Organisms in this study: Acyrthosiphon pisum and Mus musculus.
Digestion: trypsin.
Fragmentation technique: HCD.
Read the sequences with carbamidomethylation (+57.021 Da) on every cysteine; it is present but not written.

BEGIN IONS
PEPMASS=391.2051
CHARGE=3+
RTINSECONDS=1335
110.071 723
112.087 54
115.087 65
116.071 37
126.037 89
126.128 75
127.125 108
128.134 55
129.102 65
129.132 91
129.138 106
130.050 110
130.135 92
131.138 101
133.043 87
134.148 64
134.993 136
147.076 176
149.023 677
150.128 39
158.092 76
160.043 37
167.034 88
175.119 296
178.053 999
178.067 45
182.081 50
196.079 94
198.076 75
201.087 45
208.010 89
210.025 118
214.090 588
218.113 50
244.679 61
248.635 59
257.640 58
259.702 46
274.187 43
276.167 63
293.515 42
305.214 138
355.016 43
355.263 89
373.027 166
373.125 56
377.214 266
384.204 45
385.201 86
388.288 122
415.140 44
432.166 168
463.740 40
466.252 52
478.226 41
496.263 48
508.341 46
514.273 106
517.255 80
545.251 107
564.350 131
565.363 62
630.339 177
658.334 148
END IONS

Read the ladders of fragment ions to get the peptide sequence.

The 3+ precursor ion, m/z 391.2051, has neutral mass 1170.593 Da.

Start at 19.018 (water plus a proton) and follow the y series from the C-terminus:
y1 175.119: +156.101 = R
y2 276.167: +101.048 = T
y3 377.214: +101.047 = T
y4 514.273: +137.059 = H
Intact peptide (MH+) less the final y ion: 657.33 = a stretch of undetermined residues

b ladder, starting at 1.007 for a proton, read from the N-terminus:
b? 432.166: +431.159 = a stretch of undetermined residues
b? 545.251: +113.085 = L/I
b? 658.334: +113.083 = L/I

From these steps alone: [gap 431.159]LLHTTR. Any L could be I.

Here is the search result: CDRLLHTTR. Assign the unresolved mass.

Gap 431.159 -> C(+57.02)DR (431.159)
Peptide mass: 1170.593 Da (calculated).

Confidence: very strong, 99%
Fragment matches:
175.12,y1
276.17,y2
377.21,y3
514.27,y4
257.64,y4++
432.17,b3
545.25,b4
658.33,b5
158.09,y1-NH3
496.26,y4-H2O
248.64,y4-H2O++
415.14,b3-NH3
133.04,a1
517.26,a4
630.34,a5
385.20,parent-H2O+++
110.07,imm(H)
112.09,imm(R-NH3)